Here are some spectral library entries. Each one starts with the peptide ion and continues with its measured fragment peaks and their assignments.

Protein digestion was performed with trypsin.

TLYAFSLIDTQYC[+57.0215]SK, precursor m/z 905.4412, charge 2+
<187.1441, 100> [a2]
<136.0758, 87> [imm Y]
<215.1388, 83> [b2]
<901.3755, 52> [y7]
<1214.5774, 46> [y10]
<378.2015, 42> [b3]
<235.1079, 35> [int(YA)]
<394.1760, 35> [y3]
<1361.6449, 34> [y11]
<1014.4587, 21> [y8]
<1127.5309, 20> [y9]
<786.3413, 18> [y6]
<557.2384, 13> [y4]
<686.3005, 12>
<412.8405, 11>
<685.2993, 11> [y5]
<450.2458, 10>
<283.9262, 10>
<449.2370, 9> [b4]
<207.1136, 8> [int(YA-CO)]
<341.8685, 8>
<383.0164, 8>
<228.1334, 7>
<166.4084, 6>
<129.8655, 6>
<159.0908, 6>
<179.6552, 6>
<130.2514, 6>
<146.1251, 5>
<153.2225, 5>
ID confidence: near certain, 99%

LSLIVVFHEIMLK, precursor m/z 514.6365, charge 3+
<1016.5577, 100> [y8]
<917.4701, 96>
<1428.8149, 88> [y12]
<1341.7927, 70> [y11]
<1115.6362, 61> [y9]
<201.1210, 60> [b2]
<86.0990, 57> [imm L/I]
<614.8585, 53> [y10++]
<1115.6173, 52>
<173.1401, 50>
<86.1096, 44>
<86.1166, 36>
<771.4248, 33>
<1082.5823, 33>
<296.1995, 27> [b3-H2O]
<770.4193, 26> [y6]
<558.8238, 26>
<314.2034, 25> [b3]
<199.1793, 25> [int(LI-CO)]
<413.2712, 24>
<201.1324, 24>
<633.3708, 22> [y5]
<213.1654, 21>
<509.2883, 21>
<254.2106, 20>
<870.4546, 20>
<326.2443, 20> [int(LIV)]
<504.3205, 20> [y4]
<455.2695, 18>
<658.3074, 18>
<267.1149, 17>
<615.3457, 17> [y5-H2O]
<133.0859, 16>
<285.1275, 16>
<173.1255, 16> [a2]
<227.1734, 16> [int(LI)]
<615.2927, 16>
<714.9437, 16>
<757.3602, 16>
<772.3840, 16>
<405.2453, 14>
<839.4996, 14>
<725.4034, 13>
<1169.6392, 13>
<1038.6003, 12> [b9]
<1006.5740, 9>
<886.4829, 8>
<930.4352, 8>
<969.5239, 8>
ID confidence: near certain, 99%